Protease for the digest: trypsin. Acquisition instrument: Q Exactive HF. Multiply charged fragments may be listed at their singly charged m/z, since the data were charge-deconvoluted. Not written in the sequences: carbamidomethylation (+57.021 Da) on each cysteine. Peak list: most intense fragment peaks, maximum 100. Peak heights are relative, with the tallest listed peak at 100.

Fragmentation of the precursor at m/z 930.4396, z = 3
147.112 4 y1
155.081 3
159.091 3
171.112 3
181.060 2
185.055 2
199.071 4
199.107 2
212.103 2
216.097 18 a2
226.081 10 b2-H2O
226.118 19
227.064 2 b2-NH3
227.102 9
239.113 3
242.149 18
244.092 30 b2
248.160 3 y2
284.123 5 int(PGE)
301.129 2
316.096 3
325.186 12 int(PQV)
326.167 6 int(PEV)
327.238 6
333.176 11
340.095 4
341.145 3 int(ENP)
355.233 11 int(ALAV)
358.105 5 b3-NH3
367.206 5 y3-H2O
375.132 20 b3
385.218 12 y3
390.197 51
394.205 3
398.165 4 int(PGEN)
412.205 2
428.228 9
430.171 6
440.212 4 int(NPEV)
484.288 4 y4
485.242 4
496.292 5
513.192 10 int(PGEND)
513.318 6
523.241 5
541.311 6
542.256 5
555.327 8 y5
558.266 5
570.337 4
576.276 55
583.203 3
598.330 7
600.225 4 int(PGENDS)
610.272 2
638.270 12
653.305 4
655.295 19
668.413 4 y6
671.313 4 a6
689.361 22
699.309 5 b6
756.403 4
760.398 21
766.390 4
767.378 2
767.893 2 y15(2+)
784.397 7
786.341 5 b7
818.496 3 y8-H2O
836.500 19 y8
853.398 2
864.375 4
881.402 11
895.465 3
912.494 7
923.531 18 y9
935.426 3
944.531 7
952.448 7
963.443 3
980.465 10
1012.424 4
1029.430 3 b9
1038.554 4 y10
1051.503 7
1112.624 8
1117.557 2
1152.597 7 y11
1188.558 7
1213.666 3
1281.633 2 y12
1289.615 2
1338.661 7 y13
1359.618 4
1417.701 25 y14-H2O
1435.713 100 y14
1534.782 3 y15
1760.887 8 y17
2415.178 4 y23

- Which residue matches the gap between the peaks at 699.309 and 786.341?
  The gap equals 87.032 and corresponds to serine (S), which has a residue mass of 87.032.

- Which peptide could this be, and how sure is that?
  #1 NEMPQVSENPEVPGENDSPALAVHTK, 99%